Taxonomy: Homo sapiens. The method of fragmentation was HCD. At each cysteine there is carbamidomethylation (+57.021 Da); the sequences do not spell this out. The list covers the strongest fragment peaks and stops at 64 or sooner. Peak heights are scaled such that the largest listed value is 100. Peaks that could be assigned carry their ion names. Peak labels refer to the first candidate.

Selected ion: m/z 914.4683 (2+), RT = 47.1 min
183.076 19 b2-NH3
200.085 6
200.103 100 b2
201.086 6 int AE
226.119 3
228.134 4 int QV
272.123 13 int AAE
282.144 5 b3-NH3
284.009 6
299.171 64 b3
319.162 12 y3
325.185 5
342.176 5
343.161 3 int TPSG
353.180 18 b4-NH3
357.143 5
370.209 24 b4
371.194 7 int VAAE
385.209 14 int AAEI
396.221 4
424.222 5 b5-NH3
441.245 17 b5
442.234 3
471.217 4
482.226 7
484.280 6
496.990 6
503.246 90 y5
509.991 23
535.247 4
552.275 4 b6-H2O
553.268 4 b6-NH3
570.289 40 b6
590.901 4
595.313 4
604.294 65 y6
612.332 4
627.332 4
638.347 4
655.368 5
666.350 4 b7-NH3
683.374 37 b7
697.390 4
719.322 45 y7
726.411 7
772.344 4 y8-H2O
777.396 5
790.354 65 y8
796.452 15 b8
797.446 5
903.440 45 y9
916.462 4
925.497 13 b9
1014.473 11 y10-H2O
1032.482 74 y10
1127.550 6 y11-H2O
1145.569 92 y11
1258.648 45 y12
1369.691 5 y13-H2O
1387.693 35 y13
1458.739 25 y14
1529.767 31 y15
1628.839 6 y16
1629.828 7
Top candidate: AQVAAEILEIADTPSGDK, firm
Modifications: none
Chemical formula: C78H130N20O30
Calculated monoisotopic mass: 1826.9262 Da
Precursor mass error: -2.3 ppm
Explained intensity: 88%
Backbone bonds with an ion: 13 of 17
Protein's organism: Homo sapiens
Measured neutral mass: 1826.922 Da